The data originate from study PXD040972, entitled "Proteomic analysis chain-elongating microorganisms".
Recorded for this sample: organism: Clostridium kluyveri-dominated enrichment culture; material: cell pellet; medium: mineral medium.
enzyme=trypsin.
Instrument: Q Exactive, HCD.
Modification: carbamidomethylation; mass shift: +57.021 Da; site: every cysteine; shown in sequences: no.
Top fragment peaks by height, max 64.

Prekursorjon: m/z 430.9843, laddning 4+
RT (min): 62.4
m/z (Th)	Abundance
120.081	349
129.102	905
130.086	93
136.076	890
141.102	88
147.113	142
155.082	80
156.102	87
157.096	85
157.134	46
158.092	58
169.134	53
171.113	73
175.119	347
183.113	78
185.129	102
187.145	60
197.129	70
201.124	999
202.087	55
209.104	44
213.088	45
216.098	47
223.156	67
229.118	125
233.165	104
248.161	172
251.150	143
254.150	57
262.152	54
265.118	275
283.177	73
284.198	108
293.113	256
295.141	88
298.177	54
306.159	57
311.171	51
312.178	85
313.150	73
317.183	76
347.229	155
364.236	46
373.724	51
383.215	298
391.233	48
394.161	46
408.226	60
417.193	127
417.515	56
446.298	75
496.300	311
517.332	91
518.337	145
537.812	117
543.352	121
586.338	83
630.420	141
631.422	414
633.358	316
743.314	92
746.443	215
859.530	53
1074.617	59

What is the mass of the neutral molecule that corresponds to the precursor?
Using (m/z − 1.00728) × 4, the mass is 1719.908 Da.

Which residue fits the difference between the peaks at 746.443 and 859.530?
The gap is 113.087, which matches leucine or isoleucine (L/I), residue mass 113.084.

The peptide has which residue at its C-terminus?
Arginine, symbol R.

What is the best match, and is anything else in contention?
GVYETPGGTLIHIAHR - very strong

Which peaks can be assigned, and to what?
a2 = 129.102, imm(Y) = 136.076, internal PG = 155.082, b2 = 157.096, internal IA-CO = 157.134, y1-NH3 = 158.092, y1 = 175.119, internal IA = 185.129, internal AH = 209.104, internal GGT = 216.098, internal IH-CO = 223.156, internal IH = 251.150, internal YE-CO = 265.118, internal YE = 293.113, y2 = 312.178, internal TPGG = 313.150, y5++ = 317.183, internal LIH = 364.236, y6++ = 373.724, y3 = 383.215, internal YET = 394.161, y4 = 496.300, y10++ = 537.812, y11++ = 586.338, y5 = 633.358, y6 = 746.443, y7 = 859.530, y10 = 1074.617

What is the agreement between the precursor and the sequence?
The m/z should be 430.9837 in theory, so the error is +1.4 ppm.

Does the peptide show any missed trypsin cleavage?
No missed cleavages.

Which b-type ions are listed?
b2.

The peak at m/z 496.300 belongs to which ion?
The signal at m/z 496.300 corresponds to y4, namely the last 4 residues (IAHR), charge 1+.